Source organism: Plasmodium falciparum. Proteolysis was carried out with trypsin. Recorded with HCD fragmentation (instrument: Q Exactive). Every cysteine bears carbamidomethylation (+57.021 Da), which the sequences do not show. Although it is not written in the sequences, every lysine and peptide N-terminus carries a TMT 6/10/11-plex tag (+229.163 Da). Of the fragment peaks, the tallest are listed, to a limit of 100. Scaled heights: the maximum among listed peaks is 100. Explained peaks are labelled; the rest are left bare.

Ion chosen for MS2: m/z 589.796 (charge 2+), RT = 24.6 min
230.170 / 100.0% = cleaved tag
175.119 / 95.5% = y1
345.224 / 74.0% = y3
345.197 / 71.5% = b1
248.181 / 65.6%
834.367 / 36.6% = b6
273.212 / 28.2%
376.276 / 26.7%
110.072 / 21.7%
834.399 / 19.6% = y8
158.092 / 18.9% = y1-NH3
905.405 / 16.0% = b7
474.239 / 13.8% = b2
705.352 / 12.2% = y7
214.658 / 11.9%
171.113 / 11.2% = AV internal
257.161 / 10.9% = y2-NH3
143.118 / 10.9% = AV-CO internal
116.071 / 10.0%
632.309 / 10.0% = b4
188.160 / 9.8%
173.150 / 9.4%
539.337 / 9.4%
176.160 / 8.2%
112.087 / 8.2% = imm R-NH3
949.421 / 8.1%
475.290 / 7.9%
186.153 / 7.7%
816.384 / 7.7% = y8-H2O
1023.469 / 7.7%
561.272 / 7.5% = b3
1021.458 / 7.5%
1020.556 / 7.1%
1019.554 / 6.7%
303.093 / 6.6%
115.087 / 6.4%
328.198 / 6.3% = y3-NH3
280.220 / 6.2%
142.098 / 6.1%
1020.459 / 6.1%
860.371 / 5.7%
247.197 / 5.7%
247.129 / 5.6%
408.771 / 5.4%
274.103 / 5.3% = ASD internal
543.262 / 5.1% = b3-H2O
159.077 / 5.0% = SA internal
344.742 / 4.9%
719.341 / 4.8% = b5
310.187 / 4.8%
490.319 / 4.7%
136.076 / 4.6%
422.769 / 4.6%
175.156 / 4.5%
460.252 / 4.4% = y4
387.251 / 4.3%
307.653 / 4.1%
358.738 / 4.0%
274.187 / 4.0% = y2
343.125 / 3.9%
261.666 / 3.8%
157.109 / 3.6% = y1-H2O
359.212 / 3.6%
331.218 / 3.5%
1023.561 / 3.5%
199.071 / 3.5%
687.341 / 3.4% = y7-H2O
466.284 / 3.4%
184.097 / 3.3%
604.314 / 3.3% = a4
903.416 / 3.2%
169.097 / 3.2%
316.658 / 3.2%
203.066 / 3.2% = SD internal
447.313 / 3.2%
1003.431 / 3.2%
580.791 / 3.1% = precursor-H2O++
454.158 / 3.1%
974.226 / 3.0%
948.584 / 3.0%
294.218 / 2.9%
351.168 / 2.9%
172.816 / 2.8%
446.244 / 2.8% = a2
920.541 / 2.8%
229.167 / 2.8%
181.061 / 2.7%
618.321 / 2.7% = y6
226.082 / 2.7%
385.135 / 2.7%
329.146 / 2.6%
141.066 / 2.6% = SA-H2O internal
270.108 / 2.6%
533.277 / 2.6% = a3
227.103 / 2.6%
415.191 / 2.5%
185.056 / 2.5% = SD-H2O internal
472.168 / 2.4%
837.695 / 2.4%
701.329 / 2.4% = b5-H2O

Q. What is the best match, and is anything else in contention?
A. N(+0.98)ESASDAVR, probability 99%